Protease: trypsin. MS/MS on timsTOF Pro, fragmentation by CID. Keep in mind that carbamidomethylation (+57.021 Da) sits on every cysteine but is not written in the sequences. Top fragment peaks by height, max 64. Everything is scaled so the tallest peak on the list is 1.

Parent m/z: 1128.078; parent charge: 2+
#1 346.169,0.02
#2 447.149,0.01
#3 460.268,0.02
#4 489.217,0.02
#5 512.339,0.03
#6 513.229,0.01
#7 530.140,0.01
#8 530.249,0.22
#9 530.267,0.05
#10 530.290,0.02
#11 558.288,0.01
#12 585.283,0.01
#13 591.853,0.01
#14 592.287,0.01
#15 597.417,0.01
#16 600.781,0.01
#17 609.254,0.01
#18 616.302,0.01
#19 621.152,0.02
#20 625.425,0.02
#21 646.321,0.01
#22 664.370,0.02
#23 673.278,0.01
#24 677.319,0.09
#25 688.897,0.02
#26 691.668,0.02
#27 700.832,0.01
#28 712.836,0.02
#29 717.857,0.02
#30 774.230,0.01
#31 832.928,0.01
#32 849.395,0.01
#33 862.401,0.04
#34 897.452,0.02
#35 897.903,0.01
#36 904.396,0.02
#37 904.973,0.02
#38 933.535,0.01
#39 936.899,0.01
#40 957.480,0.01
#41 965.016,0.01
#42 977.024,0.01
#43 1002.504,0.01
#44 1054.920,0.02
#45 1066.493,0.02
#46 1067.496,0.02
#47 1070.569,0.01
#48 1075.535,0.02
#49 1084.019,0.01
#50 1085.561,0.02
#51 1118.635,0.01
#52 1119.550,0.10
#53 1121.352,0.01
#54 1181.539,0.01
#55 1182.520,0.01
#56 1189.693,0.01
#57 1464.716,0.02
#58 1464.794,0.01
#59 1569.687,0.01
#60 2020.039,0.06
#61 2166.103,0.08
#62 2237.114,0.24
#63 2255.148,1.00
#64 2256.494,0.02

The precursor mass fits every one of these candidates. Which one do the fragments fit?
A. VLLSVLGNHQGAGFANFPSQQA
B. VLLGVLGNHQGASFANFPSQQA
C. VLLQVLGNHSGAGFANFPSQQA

Choice A (VLLSVLGNHQGAGFANFPSQQA).

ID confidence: 99%
Fragment ions: y3 (346.169); b5 (512.339); y5-NH3 (513.229); y5 (530.249); b6 (625.425); y6 (677.319); y8 (862.401); b9 (933.535); y10 (1066.493); y10 13C (1067.496); b11 (1118.635); precursor-NH3²⁺ (1119.550); b15 (1464.794); b20-H2O (2020.039); b21 (2166.103); precursor (2255.148)